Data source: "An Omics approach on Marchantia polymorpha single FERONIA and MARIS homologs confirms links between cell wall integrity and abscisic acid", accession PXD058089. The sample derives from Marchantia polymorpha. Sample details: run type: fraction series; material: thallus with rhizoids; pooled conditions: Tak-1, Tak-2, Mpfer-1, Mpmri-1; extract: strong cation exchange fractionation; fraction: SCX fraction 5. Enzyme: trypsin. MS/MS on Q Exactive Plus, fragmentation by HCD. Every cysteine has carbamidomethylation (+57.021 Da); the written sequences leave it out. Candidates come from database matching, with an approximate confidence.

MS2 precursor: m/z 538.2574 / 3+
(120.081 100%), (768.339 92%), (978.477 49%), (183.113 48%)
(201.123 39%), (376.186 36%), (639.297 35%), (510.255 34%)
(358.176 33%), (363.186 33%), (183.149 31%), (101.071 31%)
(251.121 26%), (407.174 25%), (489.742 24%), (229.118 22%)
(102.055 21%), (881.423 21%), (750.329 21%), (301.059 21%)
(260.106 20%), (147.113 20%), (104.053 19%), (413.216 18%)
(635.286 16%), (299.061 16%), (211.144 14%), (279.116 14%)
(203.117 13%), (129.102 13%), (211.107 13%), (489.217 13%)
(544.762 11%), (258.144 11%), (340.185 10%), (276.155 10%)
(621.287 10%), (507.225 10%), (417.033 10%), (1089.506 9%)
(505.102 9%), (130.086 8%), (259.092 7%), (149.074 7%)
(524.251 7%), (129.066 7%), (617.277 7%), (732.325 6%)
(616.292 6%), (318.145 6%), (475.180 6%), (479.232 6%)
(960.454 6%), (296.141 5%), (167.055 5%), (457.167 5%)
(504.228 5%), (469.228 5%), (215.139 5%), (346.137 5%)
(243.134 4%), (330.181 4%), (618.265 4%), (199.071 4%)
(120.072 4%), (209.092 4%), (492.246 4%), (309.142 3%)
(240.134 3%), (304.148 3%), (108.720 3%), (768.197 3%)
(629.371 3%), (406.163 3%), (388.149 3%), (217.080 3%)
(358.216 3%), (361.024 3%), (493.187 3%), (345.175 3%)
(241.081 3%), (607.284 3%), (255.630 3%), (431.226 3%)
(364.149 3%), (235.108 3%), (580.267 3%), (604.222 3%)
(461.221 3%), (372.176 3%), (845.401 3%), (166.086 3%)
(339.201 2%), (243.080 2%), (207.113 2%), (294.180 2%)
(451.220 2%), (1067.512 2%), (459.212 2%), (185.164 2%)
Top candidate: EVFMQPLEEFSEK
Estimated probability: 99%
Mods: none | Elemental formula: C73H109N15O24S | Calculated monoisotopic mass: 1611.7491 Da | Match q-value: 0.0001 | Measured neutral mass: 1611.750 Da
Interpreted peaks: 101.071 is immonium Q | 102.055 is a(1)+ | 104.053 is immonium M | 120.081 is immonium F | 129.102 is y(1)-H2O+ | 130.086 is y(1)-NH3+ | 147.113 is y(1)+ | 183.149 is int. PL-CO | 199.071 is int. SE-H2O | 201.123 is a(2)+ | 207.113 is int. FS-CO | 211.107 is b(2)-H2O+ | 211.144 is int. PL | 215.139 is int. LE-CO | 217.080 is int. SE | 229.118 is b(2)+ | 235.108 is int. FS | 241.081 is int. EE-H2O | 243.134 is int. LE | 251.121 is int. FM-CO | 255.630 is y(4)++ | 258.144 is y(2)-H2O+ | 259.092 is int. EE | 260.106 is int. MQ | 276.155 is y(2)+ | 279.116 is int. FM | 339.201 is int. QPL | 340.185 is int. PLE | 345.175 is y(3)-H2O+ | 346.137 is int. EFS-H2O | 358.176 is b(3)-H2O+ | 363.186 is y(3)+ | 364.149 is int. EFS | 372.176 is int. LEE | 376.186 is b(3)+ | 388.149 is int. EEF-H2O | 406.163 is int. EEF | 407.174 is int. FMQ | 469.228 is int. PLEE | 479.232 is a(4)+ | 489.217 is b(4)-H2O+ | 489.742 is y(8)++ | 492.246 is y(4)-H2O+ | 504.228 is int. FMQP | 507.225 is b(4)+ | 510.255 is y(4)+ | 544.762 is y(9)-H2O++ | 616.292 is int. PLEEF | 617.277 is b(5)-H2O+ | 621.287 is y(5)-H2O+ | 635.286 is b(5)+ | 639.297 is y(5)+ | 750.329 is y(6)-H2O+ | 768.339 is y(6)+ | 881.423 is y(7)+ | 978.477 is y(8)+ | 1089.506 is y(9)-NH3+